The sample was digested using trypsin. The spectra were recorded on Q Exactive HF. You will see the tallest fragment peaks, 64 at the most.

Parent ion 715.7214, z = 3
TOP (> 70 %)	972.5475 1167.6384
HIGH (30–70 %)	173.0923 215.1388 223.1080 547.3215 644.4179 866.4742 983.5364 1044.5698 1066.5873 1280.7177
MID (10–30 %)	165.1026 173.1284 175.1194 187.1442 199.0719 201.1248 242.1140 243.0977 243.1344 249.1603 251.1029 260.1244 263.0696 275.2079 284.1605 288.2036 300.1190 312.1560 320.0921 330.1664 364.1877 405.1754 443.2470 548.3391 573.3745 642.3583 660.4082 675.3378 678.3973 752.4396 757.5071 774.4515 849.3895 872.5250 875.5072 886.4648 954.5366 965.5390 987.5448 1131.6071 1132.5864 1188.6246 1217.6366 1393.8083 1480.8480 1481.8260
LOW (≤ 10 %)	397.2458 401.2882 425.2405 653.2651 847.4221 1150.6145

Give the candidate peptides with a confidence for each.
TASYIESLITTVNGFSSVKK
Reliability: 0.99

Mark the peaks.
mz,ion
173.0923,b_2
242.1140,b_3-H2O
260.1244,b_3
275.2079,y_2
312.1560,internal IES-H2O
330.1664,internal IES
364.1877,internal SYI
405.1754,b_4-H2O
443.2470,internal IESL
548.3391,y_5
752.4396,y_7
847.4221,b_8-H2O
866.4742,y_8
965.5390,y_9
1066.5873,y_10
1150.6145,y_11-NH3
1167.6384,y_11
1280.7177,y_12
1393.8083,y_13
1480.8480,y_14
Apparently also in the isolation window: M[Oxidation]DGLGYLTFC[Carbamidomethyl]PTNLGTTLR/3 at m/z 716.02, with y_1 175.1194, b_2 263.0696, y_2 288.2036, b_3 320.0921, y_5 547.3215, b_6 653.2651, y_6 660.4082, y_7 774.4515, y_9 972.5475, y_10 1132.5864